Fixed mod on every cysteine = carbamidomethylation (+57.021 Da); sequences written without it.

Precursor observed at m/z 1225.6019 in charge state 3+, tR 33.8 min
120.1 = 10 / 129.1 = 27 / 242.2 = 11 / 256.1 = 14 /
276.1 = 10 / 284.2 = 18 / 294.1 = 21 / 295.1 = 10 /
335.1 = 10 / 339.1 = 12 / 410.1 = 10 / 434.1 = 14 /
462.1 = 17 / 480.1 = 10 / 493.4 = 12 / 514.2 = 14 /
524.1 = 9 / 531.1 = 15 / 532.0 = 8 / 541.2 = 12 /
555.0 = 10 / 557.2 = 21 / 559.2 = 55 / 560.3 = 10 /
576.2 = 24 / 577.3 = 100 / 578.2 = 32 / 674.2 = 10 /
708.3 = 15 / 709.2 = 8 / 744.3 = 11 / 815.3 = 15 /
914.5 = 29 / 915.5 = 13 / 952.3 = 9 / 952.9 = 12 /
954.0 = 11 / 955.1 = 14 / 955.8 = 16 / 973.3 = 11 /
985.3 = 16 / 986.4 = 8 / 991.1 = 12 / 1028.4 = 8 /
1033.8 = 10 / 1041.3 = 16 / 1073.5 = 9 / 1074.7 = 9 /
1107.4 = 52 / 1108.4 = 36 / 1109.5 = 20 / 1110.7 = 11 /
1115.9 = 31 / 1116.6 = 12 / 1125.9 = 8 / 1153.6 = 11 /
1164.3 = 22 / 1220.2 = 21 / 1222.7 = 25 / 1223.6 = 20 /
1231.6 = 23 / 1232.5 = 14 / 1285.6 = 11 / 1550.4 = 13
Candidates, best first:
1. KIGYNPAAVAFVPISGWHGDNMLEPSTNMPWFK | very strong
Calculated monoisotopic mass: 3673.7850 Da
Precursor mass error: -0.3 ppm
Share of listed intensity explained: 60%
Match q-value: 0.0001
Protein match: Elongation factor 1-alpha 1 (eEF1alpha1, P08736)
Residues: 180-212
Measured neutral mass: 3673.784 Da
Peak annotations: 577.3 (y4); 559.2 (y4-H2O or b5-NH3); 1107.4 (y9); 1108.4 (y9 13C); 578.2 (y4 13C); 914.5 (b9); 129.1 (y1-H2O); 1222.7 (y21^2); 576.2 (b5); 1231.6 (b12); 294.1 (y2); 1220.2 (b23^2); 1041.3 (b20^2); 985.3 (b10); 708.3 (y5); 815.3 (b8 or y21^3); 1232.5 (b12 13C); 955.1 (b18^2); 1550.4 (y28^2); 915.5 (b9 13C); 493.4 (b10^2); 744.3 (b7); 242.2 (b2); 1033.8 (b29^3 or y28^3); 120.1 (immonium F); 480.1 (y3); 276.1 (y2-H2O); 952.3 (y16^2); 986.4 (b10 13C); 709.2 (y5 13C)

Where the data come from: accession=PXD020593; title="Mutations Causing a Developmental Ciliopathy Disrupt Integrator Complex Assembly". Organisms in this study: Drosophila melanogaster and Homo sapiens. Recorded for this sample: strain: S2. The digesting enzyme was trypsin. Note that the instrument was Orbitrap Fusion. Fragment m/z values are accurate only to about 0.5.